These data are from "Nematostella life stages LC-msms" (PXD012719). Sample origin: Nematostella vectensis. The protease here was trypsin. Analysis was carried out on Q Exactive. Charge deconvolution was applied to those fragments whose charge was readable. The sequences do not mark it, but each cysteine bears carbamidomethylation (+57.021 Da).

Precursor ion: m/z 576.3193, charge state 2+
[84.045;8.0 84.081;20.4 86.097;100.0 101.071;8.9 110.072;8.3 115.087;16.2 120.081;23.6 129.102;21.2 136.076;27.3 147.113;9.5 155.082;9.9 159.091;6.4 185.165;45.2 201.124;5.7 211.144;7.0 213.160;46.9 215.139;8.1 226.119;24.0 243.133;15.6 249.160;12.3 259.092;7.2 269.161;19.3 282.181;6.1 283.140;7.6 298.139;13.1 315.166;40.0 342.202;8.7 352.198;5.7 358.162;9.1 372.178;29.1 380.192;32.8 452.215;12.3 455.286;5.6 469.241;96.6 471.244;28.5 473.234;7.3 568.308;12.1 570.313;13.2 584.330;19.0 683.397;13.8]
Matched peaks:
imm. E-H2O	84.045
imm. L/I	86.097
imm. Q	101.071
internal PG	155.082
a2	185.165
b2	213.160
internal IE-CO	215.139
internal PQ	226.119
internal IE	243.133
internal EE	259.092
internal GPQ	283.140
y3-NH3	298.139
y3	315.166
internal VIE	342.202
internal EEV	358.162
internal IEE	372.178
internal PGPQ	380.192
y5-NH3	452.215
b4	455.286
y5	469.241
internal VIEE	471.244
y6	568.308
b5	584.330
b6	683.397
Plausible peptides:
#1 IVIEEVPGPQA, probability 0.99
Modifications: none; Elemental formula: C52H86N12O17; Calculated monoisotopic mass: 1150.6234 Da; Precursor error: +0.6 ppm; Matched intensity: 74%; From protein: CTHRC1 C-terminal domain-containing protein (NEMVEDRAFT_v1g197953, A7RJB4); Observed mass: 1150.624 Da